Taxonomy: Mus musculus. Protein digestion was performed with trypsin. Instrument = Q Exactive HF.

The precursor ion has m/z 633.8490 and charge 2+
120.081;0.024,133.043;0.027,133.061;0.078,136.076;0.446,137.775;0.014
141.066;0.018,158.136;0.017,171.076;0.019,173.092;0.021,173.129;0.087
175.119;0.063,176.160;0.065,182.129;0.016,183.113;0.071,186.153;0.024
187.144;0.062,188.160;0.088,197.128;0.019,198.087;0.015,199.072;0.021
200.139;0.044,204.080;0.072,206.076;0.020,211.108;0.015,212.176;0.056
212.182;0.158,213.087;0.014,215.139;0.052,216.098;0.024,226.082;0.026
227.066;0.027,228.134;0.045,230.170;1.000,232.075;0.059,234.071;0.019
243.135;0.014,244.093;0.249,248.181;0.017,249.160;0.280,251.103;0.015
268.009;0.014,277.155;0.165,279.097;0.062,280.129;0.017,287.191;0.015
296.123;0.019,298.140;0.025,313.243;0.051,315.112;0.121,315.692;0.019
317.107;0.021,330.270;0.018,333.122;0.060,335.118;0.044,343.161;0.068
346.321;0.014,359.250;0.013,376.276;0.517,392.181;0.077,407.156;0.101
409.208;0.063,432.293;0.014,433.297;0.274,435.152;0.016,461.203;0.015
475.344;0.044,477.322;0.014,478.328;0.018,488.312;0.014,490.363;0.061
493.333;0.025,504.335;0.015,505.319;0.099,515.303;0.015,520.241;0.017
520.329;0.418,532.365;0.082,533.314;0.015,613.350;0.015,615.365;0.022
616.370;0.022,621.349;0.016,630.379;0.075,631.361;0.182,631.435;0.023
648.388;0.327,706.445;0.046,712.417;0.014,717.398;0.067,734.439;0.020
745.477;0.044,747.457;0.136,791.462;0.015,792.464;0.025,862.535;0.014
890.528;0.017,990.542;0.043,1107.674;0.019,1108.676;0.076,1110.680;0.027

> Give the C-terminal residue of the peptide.
K = lysine.

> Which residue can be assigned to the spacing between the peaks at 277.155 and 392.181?
That is a gap of 115.026, so it matches aspartate (D) (residue mass 115.027).

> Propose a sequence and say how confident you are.
IYDQVQSGK(tmt)
Posterior probability: 99%
Alternative assignments: none

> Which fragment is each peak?
cleaved tag at 230.170, y1 at 376.276, imm Y at 136.076, y3 at 520.329, y4 at 648.388, a2 at 249.160, y2 at 433.297, internal DQ at 244.093, y4-NH3 at 631.361, b2 at 277.155, y5 at 747.457, internal YDQ at 407.156, b3 at 392.181, y4-H2O at 630.379, internal DQV at 343.161, internal YD at 279.097, internal QV at 228.134, internal QV-CO at 200.139, y7 at 990.542, internal QS at 216.098, y4-H2O^2+ at 315.692, b4 at 520.241, internal QS-H2O at 198.087, internal YD-CO at 251.103, y1-NH3 at 359.250

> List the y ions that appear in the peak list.
y1, y2, y3, y4, y5 and y7.

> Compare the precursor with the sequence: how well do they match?
The computed m/z is 633.8482; the error is therefore +1.3 ppm.

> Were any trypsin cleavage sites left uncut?
The peptide contains none.